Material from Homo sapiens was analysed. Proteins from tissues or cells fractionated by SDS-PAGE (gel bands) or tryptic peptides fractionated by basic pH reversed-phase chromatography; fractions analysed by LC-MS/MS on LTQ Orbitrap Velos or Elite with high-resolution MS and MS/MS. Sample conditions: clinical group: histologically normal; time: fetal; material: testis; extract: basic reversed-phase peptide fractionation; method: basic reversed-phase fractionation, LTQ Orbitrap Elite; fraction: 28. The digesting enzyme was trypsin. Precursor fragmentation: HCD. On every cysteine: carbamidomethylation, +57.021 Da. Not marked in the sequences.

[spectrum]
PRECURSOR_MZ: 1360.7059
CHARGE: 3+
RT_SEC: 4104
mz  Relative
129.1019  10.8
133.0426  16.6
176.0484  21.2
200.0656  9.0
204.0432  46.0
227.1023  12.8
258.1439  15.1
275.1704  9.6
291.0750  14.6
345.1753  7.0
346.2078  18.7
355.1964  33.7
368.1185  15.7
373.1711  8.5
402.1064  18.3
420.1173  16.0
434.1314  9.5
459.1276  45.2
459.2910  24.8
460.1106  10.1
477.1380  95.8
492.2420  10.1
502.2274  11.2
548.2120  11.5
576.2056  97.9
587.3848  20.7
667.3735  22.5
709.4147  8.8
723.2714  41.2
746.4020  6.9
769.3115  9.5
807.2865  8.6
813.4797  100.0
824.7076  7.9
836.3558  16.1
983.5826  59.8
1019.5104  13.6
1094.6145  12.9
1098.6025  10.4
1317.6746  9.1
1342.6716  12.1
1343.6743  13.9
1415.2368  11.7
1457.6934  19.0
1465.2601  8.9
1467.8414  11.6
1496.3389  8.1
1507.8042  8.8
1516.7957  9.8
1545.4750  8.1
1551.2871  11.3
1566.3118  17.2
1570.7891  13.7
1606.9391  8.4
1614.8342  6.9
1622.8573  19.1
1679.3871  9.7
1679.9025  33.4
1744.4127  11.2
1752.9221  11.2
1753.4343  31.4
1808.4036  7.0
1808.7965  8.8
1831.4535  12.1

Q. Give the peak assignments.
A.
275.17 y2 +QK
346.21 y3 +A
459.29 y4 +L
587.38 y5 +K
813.48 y7 +PE
983.58 y9 +GL
1098.60 y10 +D
1342.67 y12 +DE
1457.69 y13 +D
1570.79 y14 +L
1019.51 y18^2
1465.26 y26^2
1566.31 y28^2 +TT
1622.86 y29^2 +L
1679.39 y30^2 +L
1752.92 y31^2 +F
204.04 b1 +[Carbamyl]-C
291.08 b2 +S
420.12 b3 +E
477.14 b4 +G
576.21 b5 +V
723.27 b6 +F
836.36 b7 +L
129.10 y1-H2O
258.14 y2-NH3
1744.41 y31-NH3^2
402.11 b3-H2O
459.13 b4-H2O
176.05 a1
548.21 a5
227.10 EP internal
355.20 PEK internal
373.17 SEGV internal
667.37 PEKLAQ internal
133.04 imm. C(cam)
1343.67 y12 13C
1679.90 y30^2 13C
1753.43 y31^2 13C

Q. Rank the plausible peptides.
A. [Carbamyl]-CSEGVFLLTTTPRPVIVEPLEQLDDEDGLPEKLAQK
Conf.: 99%